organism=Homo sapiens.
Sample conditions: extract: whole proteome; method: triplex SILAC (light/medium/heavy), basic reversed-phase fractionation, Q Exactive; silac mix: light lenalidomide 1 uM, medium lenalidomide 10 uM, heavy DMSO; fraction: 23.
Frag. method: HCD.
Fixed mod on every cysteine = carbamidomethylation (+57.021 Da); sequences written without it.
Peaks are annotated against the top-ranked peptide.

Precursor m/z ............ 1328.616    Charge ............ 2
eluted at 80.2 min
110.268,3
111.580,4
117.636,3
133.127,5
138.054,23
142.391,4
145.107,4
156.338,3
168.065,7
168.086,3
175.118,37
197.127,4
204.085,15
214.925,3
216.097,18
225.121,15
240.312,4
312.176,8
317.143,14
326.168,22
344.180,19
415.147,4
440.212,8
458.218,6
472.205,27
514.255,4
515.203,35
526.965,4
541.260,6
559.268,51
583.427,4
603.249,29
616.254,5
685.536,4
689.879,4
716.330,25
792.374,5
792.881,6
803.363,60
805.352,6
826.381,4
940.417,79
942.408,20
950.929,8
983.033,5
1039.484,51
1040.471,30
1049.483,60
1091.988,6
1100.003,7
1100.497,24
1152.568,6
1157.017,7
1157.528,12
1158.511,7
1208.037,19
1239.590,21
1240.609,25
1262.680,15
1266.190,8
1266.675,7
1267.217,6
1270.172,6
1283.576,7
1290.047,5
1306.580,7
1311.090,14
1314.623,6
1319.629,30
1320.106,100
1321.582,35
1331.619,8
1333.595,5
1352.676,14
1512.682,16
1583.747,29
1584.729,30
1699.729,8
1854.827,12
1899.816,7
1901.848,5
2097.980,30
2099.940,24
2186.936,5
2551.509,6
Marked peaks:
m/z 175.118: y1 +R
m/z 312.176: y2 +H
m/z 472.205: y3 +C
m/z 603.249: y4 +M
m/z 716.330: y5 +L
m/z 803.363: y6 +S
m/z 940.417: y7 +H
m/z 1039.484: y8 +V
m/z 1152.568: y9 +I
m/z 1239.590: y10 +S
m/z 1352.676: y11 +L
m/z 1583.747: y13 +AC
m/z 792.374: y13++
m/z 1899.816: y16 +SND
m/z 2097.980: y18 +PT
m/z 1049.483: y18++
m/z 1100.003: y19++ +T
m/z 1157.017: y20++ +N
m/z 344.180: b3 +[+42.0106]-SIT
m/z 458.218: b4 +N
m/z 559.268: b5 +T
m/z 1040.471: y18-H2O++
m/z 225.121: b2-H2O
m/z 326.168: b3-H2O
m/z 440.212: b4-H2O
m/z 541.260: b5-H2O
m/z 826.381: b8-H2O
m/z 1319.629: prec-H2O++
m/z 1320.106: prec-NH3++
m/z 216.097: internal TN
m/z 317.143: internal TNT
m/z 515.203: internal PTSND
m/z 792.881: y13++ isotope
m/z 1157.528: y20++ isotope
Candidate peptides:
  [+42.0106]-SITNTPTSNDACLSIVHSLMCHR (secure)
Modifications: acetylation on the N-terminus; Formula: C108H178N34O38S3; Monoisotopic mass: 2655.2203 Da; Cleavages seen: 16 of 22; Order not shown by the fragments: S1-T3, P6-T7, S8-D10, A11-C12